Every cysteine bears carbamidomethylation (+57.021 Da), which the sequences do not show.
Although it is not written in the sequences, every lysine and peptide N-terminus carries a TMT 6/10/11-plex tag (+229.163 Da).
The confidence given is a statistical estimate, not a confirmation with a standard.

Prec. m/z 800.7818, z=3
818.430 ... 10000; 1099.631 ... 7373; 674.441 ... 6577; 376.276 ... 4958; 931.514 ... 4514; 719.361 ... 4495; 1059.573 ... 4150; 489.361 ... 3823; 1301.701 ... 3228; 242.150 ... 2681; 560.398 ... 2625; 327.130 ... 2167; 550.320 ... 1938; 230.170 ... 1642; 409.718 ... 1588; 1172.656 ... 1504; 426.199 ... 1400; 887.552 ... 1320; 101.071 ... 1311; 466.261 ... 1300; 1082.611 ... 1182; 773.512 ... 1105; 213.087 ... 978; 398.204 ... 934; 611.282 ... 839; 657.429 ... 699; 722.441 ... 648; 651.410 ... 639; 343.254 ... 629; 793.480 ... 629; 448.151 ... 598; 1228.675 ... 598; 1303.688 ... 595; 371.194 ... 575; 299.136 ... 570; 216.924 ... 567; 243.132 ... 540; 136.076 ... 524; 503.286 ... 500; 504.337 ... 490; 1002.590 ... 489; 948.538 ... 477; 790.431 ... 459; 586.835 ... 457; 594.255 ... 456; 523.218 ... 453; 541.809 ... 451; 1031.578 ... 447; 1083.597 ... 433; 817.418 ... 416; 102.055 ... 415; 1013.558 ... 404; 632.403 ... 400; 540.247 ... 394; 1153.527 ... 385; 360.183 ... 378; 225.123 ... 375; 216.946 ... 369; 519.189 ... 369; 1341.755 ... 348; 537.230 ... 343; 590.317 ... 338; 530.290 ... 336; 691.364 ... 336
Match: ICSEVLQLEPDNVNALK 0.99
Molecular formula: C99[13C]8H180N24[15N]2O33S; Calculated monoisotopic mass: 2399.3136 Da; Precursor error: +4.2 ppm; Matched intensity: 82%; Bond coverage: 15 of 16; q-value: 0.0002; Neutral mass: 2399.324 Da; Order not fixed by the main ion series: P10-D11
Labelled peaks: [(818.430, "b5"), (1099.631, "y8"), (674.441, "y4"), (376.276, "y1"), (931.514, "b6"), (719.361, "b4"), (1059.573, "b7"), (489.361, "y2"), (1301.701, "b9"), (242.150, "int LQ"), (560.398, "y3"), (327.130, "int PDN"), (550.320, "y8^2+"), (230.170, "intact tag"), (1172.656, "b8"), (426.199, "int PDNV"), (887.552, "y6"), (101.071, "Q immonium"), (1082.611, "y8-NH3"), (773.512, "y5"), (213.087, "int PD"), (611.282, "int PDNVNA"), (343.254, "b1"), (1228.675, "y9"), (371.194, "int QLE"), (243.132, "int LE"), (503.286, "b2"), (790.431, "a5"), (541.809, "y8-NH3^2+"), (1031.578, "a7"), (102.055, "E immonium"), (225.123, "int LE-H2O"), (1341.755, "y10"), (590.317, "b3"), (691.364, "a4")]

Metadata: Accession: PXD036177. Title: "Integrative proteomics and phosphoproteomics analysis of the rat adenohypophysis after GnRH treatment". This one is from Rattus norvegicus. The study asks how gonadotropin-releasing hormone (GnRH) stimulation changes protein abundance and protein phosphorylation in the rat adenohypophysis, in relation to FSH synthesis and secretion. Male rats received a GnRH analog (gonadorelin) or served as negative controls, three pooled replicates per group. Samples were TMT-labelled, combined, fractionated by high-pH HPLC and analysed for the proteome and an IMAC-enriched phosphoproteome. Recorded for this sample: material: adenohypophysis; multiplexed conditions: negative control and GnRH (gonadorelin) treated. For digestion, trypsin was used. Instrument: Q Exactive HF; fragmentation: HCD.